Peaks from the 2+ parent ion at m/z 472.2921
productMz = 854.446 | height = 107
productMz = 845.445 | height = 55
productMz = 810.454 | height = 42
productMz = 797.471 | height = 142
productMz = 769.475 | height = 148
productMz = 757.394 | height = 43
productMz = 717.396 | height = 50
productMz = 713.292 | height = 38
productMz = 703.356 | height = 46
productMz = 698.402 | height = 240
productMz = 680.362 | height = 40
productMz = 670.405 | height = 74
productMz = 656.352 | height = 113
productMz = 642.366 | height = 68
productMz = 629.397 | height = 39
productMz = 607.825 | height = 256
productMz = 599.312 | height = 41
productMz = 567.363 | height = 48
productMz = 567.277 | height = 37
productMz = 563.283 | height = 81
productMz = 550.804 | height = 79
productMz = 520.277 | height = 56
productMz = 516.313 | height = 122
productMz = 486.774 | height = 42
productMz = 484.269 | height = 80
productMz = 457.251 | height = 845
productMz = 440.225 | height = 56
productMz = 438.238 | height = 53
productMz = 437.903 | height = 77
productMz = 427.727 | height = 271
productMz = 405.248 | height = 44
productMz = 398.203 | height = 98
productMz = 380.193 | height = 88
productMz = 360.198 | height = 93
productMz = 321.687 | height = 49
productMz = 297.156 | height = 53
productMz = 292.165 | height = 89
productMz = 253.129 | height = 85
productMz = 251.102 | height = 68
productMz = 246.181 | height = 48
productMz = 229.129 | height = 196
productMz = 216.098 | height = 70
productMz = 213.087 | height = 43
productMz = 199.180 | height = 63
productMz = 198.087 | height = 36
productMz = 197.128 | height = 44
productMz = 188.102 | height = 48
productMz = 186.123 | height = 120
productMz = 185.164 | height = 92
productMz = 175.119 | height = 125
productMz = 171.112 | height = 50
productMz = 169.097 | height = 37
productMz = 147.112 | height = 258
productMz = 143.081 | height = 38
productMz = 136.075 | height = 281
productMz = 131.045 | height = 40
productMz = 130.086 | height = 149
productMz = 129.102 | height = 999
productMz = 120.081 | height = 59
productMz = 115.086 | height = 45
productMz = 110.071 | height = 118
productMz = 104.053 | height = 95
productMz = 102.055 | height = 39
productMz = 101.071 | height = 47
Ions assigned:
147.112 → y1 +K
246.181 → y2 +V
567.363 → b5
698.402 → b6 +M
797.471 → b7 +V
129.102 → y1-H2O
130.086 → y1-NH3
360.198 → y3-NH3
199.180 → a2
670.405 → a6
769.475 → a7
104.053 → immonium M
Proposed peptide: LLRPSMVK, probability 99%
Calculated mass: 942.5685 Da
Error: +1.3 ppm
Explained intensity: 33%
Observed mass: 942.570 Da
Order taken from the database: L1-S5

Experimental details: Sample species: Arabidopsis thaliana. The sample: material: whole seedlings; time: 11 days old. Digestion of the proteins employed trypsin. Setup: Orbitrap Fusion Lumos, HCD.